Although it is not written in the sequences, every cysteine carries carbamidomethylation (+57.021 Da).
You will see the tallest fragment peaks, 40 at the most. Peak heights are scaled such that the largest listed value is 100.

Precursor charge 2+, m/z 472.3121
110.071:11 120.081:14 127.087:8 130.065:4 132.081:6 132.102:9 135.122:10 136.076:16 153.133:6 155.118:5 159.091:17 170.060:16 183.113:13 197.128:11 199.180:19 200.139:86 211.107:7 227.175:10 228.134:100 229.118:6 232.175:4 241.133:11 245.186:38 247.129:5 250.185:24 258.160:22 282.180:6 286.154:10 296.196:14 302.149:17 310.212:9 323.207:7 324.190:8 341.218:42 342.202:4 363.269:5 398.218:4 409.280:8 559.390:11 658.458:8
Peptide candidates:
* WVVPVLPK[+6.0201] (0.70)
Precursor neutral mass: 942.610 Da
Matched peaks: 153.133 y1, 250.185 y2, 363.269 y3, 559.390 y5, 658.458 y6, 286.154 b2, 135.122 y1-H2O, 232.175 y2-H2O, 258.160 a2, 159.091 immonium W

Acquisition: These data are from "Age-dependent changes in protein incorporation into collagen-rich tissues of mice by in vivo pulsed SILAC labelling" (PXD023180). The biological material was derived from Mus musculus. Recorded for this sample: treatment: pulsed SILAC heavy lysine diet. Enzyme: trypsin. Fragmented by HCD.